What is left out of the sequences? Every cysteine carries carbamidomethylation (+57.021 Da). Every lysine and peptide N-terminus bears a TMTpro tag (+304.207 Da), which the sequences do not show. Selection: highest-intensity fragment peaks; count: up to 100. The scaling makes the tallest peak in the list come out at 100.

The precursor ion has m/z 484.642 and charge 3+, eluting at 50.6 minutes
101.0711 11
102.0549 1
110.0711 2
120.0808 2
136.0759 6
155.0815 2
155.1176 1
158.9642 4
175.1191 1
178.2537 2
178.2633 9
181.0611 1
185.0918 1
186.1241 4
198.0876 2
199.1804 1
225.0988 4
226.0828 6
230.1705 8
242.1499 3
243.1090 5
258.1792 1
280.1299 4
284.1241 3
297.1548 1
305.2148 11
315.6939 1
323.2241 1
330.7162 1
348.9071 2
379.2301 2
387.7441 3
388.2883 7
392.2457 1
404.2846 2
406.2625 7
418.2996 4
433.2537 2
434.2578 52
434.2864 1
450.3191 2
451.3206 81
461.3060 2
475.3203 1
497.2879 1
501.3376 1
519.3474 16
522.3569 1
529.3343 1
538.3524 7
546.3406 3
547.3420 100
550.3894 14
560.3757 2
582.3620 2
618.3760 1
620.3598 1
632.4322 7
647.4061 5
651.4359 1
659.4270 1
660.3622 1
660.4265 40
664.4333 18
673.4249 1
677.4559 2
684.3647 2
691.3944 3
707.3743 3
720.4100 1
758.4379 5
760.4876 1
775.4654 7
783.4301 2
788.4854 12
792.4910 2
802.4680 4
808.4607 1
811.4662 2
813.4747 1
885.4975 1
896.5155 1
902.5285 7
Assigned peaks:
451.3206 → y1 +K
550.3894 → y2 +V
664.4333 → y3 +N
792.4910 → y4 +Q
434.2578 → b1 +E
547.3420 → b2 +L
660.4265 → b3 +I
788.4854 → b4 +Q
902.5285 → b5 +N
647.4061 → y3-NH3
775.4654 → y4-NH3
529.3343 → b2-H2O
885.4975 → b5-NH3
406.2625 → a1
519.3474 → a2
632.4322 → a3
760.4876 → a4
242.1499 → int. IQ
243.1090 → int. QN
101.0711 → imm Q
102.0549 → imm E
305.2148 → whole tag
Proposed peptide: ELIQNVK
How sure: secure
Elemental formula: C53[13C]14H116N12[15N]4O18; Theoretical neutral mass: 1450.9005 Da; Backbone bonds with an ion: 6 of 6; Precursor neutral mass: 1450.904 Da

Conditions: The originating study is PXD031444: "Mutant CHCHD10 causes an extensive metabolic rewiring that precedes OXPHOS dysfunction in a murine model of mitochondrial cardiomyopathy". The specimen is from Mus musculus. Conditions of this sample: material: heart. Protein digestion was performed with trypsin. MS/MS on Orbitrap Fusion Lumos, fragmentation by HCD.